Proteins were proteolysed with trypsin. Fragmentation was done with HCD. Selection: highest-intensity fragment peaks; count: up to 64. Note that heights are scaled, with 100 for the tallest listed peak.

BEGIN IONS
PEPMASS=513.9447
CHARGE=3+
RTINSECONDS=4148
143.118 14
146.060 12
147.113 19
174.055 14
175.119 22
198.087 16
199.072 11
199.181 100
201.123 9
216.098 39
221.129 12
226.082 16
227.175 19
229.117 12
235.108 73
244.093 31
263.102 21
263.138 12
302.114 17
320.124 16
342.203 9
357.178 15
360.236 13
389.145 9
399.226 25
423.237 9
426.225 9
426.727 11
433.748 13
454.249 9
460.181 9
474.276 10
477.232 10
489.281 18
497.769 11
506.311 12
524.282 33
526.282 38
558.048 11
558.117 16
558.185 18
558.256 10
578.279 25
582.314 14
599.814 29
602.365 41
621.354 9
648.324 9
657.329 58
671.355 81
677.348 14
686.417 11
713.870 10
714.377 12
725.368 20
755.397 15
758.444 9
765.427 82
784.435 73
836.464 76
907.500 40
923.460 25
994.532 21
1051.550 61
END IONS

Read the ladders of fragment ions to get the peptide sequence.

The precursor at m/z 513.9447 with charge 3+ has a neutral mass of 1538.812 Da.

y series, C-terminal end first, starting from the mass of water plus a proton (19.018):
y1 147.113: +128.095 = K
y3 360.236: +213.123 = a gap that could be G + R, or N + V
y4 489.281: +129.045 = E
y5 602.365: +113.084 = L/I
y6 765.427: +163.062 = Y
y7 836.464: +71.037 = A
y8 907.500: +71.036 = A
y9 994.532: +87.032 = S
MH+ exceeds the last y ion by 545.29, corresponding to an open gap

Here is the b series, read from the N-terminus and starting from a proton (1.007):
b2 227.175: +226.168 = perhaps L/I + L/I
b3 342.203: +115.028 = D
b? 1051.550: +709.347 = an open gap

Between the cleavages of b 342.203 and y 994.532, by the precursor mass: 204.09 = a gap that could be F + G

Putting the steps together: [gap 226.168]D[gap 204.09]SAAYLE[gap 213.123]K. This is not a full sequence. Read L as L or I.

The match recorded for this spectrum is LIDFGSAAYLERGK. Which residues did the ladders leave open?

226.168 Da is LI, whose residues add up to 226.168.
204.09 Da is FG, whose residues add up to 204.090.
213.123 Da is RG, whose residues add up to 213.123.
Its calculated mass is 1538.809 Da, and the precursor gives 1538.812.

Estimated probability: 0.99
Peaks accounted for:
147.113,y1
360.236,y3
489.281,y4
602.365,y5
765.427,y6
836.464,y7
907.500,y8
454.249,y8^2+
994.532,y9
497.769,y9^2+
526.282,y10^2+
599.814,y11^2+
657.329,y12^2+
713.870,y13^2+
227.175,b2
342.203,b3
1051.550,b10
648.324,y12-H2O^2+
199.181,a2
198.087,internal GSA-H2O
201.123,internal ID-CO
216.098,internal GSA
229.117,internal ID
235.108,internal AY
263.102,internal DF
320.124,internal DFG
477.232,internal AYLE
714.377,y13^2+ iso1